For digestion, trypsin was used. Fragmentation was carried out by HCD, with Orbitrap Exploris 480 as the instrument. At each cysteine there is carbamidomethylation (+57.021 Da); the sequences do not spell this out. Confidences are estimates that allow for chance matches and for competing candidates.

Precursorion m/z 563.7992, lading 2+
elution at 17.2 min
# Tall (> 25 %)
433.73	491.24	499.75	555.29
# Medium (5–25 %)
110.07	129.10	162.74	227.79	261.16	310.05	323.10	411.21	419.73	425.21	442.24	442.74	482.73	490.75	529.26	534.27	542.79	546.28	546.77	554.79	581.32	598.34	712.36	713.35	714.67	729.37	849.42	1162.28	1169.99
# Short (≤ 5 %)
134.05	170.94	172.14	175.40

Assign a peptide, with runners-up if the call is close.
RRGVEMHNK
Posterior probability: 95%
Could also be: none in contention

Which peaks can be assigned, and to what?
110.07 -> imm. H; 129.10 -> y1-H2O+; 261.16 -> y2+; 425.21 -> b7-NH3++; 433.73 -> b7++; 490.75 -> b8++; 529.26 -> y4+; 554.79 -> prec-H2O++; 555.29 -> prec-NH3++; 581.32 -> b5-NH3+; 598.34 -> b5+; 712.36 -> b6-NH3+; 729.37 -> b6+; 849.42 -> b7-NH3+

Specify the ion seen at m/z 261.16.
The annotation at m/z 261.16 is y2+, which stands for the last 2 residues (NK), charge 1+.

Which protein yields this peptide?
Hexokinase-2 (Hk2, O08528), residues 550 to 558.

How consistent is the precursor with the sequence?
The m/z calculates to 563.7985, so the error is +1.2 ppm.

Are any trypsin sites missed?
Missed cleavage count: 2; located after R1 and R2.